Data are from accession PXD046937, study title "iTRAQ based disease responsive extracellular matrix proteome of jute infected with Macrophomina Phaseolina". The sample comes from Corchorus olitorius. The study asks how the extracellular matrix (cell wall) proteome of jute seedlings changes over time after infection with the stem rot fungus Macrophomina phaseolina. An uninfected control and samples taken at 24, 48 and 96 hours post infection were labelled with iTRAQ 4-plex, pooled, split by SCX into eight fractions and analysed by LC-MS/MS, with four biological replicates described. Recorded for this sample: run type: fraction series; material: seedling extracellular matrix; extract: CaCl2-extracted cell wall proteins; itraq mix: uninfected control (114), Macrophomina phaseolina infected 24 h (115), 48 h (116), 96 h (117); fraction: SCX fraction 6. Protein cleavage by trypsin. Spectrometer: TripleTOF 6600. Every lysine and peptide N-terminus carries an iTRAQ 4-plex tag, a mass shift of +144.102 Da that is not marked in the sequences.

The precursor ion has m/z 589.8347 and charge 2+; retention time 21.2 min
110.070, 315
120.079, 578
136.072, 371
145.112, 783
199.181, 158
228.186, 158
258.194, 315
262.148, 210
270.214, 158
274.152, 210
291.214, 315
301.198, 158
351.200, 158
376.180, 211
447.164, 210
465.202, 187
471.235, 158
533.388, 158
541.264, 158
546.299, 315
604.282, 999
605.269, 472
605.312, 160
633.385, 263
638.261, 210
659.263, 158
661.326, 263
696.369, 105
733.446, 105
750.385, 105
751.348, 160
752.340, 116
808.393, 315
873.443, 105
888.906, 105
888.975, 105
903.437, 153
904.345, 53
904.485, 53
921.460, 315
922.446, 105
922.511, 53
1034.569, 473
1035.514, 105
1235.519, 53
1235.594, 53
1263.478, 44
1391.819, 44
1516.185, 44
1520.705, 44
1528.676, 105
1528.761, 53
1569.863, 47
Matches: {"ILFDVANSR": "99%"}
Modifications: only the fixed ones; Chemical formula: C50[13C]3H87N14[15N]O15; Precursor error: -2.4 ppm; Explained intensity: 35%; Organism: Corchorus olitorius; Precursor neutral mass: 1177.655 Da; Order not fixed by the main ion series: V5-A6, S8-R9
Peak labels: imm. F at 120.079, intact tag at 145.112, b1 at 258.194, y2 at 262.148, y3 at 376.180, y5 at 546.299, b4 at 633.385, y6 at 661.326, y7 at 808.393, y8-H2O at 903.437, y8-NH3 at 904.485, y8 at 921.460